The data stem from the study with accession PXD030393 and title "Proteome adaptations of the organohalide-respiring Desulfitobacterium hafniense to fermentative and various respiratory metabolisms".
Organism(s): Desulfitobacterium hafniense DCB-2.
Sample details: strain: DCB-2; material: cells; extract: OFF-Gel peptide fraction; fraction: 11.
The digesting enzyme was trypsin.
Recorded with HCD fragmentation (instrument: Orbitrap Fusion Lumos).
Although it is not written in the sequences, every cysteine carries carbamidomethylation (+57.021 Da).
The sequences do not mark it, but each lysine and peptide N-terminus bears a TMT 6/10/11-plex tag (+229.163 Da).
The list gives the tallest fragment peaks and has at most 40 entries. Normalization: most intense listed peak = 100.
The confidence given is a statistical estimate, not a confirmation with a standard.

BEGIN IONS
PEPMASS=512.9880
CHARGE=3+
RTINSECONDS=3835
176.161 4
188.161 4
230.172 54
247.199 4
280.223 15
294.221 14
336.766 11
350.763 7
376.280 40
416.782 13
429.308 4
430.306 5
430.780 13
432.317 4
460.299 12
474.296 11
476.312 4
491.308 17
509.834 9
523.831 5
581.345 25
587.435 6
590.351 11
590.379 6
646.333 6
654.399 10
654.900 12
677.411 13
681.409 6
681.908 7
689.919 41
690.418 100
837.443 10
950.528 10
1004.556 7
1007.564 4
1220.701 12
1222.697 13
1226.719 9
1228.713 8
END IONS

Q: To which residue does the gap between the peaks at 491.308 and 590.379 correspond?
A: The residue matching the gap of 99.071 is valine (V), residue mass 99.068.

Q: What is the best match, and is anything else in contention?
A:
1) KLCSVDK (prob. 99%)

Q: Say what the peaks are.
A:
intact tag: 230.17
y1: 376.28
b6++: 581.35
y2: 491.31
b1++: 294.22
b3++: 430.78
y4: 677.41
b4++: 474.30
y6: 950.53
y5: 837.44
b2++: 350.76
y3: 590.38
b1: 587.44
b5++: 523.83

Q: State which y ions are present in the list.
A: y1, y2, y3, y4, y5 and y6.

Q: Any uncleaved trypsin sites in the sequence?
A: 1 found, after K1.